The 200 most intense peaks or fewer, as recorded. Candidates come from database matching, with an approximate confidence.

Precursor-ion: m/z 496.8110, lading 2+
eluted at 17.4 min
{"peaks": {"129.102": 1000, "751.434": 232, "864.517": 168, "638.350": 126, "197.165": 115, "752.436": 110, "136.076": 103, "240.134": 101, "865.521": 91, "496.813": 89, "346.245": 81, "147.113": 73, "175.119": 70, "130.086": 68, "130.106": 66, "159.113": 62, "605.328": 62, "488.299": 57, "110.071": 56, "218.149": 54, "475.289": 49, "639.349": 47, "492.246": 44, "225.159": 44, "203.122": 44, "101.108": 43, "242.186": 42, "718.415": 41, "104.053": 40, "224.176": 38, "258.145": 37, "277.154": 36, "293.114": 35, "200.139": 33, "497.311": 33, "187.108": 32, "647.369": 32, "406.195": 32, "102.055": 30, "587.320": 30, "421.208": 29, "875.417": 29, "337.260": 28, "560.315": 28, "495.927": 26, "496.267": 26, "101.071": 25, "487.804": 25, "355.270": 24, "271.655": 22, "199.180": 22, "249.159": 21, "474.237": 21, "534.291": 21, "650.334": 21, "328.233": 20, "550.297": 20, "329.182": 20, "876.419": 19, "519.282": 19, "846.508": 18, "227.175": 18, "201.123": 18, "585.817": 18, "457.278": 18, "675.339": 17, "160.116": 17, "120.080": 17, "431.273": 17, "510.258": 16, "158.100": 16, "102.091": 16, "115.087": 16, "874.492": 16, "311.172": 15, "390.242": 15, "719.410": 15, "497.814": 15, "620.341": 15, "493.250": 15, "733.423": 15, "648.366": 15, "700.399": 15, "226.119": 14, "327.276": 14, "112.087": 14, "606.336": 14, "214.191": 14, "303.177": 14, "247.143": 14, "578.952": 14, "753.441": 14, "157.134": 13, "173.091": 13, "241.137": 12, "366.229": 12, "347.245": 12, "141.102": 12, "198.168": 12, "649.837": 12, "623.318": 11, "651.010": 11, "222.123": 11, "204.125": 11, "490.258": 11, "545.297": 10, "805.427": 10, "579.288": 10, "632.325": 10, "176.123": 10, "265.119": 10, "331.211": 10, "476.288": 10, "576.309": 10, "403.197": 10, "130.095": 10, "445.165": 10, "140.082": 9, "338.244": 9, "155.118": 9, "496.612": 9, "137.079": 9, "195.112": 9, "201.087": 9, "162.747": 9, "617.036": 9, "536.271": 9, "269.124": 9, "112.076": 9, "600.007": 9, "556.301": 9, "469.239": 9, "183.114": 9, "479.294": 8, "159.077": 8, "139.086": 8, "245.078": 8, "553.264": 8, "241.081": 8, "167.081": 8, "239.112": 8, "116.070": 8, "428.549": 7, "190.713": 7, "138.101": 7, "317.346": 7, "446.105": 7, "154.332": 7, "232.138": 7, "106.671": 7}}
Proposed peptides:
1. KLIYEKAK (99%)
PTMs: none; Formula: C47H81N11O12; Precursor error: +0.8 ppm; Bond coverage: 7 of 7; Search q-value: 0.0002; Source protein: Large ribosomal subunit protein uL30 (RPL7, P18124); Position in protein: 48-55; Species: Homo sapiens; Residues the ladder does not order: none
Ions assigned: y1+ at 147.113; y2+ at 218.149; y3+ at 346.245; y4+ at 475.289; y5+ at 638.350; y6+ at 751.434; y7+ at 864.517; b2+ at 242.186; b3+ at 355.270; b7+ at 846.508; y1-H2O+ at 129.102; y1-NH3+ at 130.086; y2-H2O+ at 200.139; y2-NH3+ at 201.123; y3-H2O+ at 328.233; y4-H2O+ at 457.278; y5-H2O+ at 620.341; y6-H2O+ at 733.423; b2-H2O+ at 224.176; b2-NH3+ at 225.159; b3-H2O+ at 337.260; b3-NH3+ at 338.244; a1+ at 101.108; a2+ at 214.191; a3+ at 327.276; precursor-H2O++ at 487.804; precursor-NH3++ at 488.299; precursor++ at 496.813; int EKA-H2O at 311.172; int EKA at 329.182; int YEK-H2O at 403.197; int IYE at 406.195; int YEK at 421.208; int YEKA at 492.246; int LIYE at 519.282; int IYEK at 534.291; immonium E at 102.055; immonium Y at 136.076; y1-H2O+ isotope at 130.106; immonium Y isotope at 137.079; y3+ isotope at 347.245; int YEKA isotope at 493.250; precursor++ isotope at 497.311; precursor++ 2nd isotope at 497.814; y5+ isotope at 639.349; y6+ isotope at 752.436; y6+ 2nd isotope at 753.441; y7+ isotope at 865.521

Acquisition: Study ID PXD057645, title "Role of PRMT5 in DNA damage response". The sample was prepared from Homo sapiens. Proteins were proteolysed with trypsin. The fragmentation method was HCD, and the measurements were made on Orbitrap Exploris 240.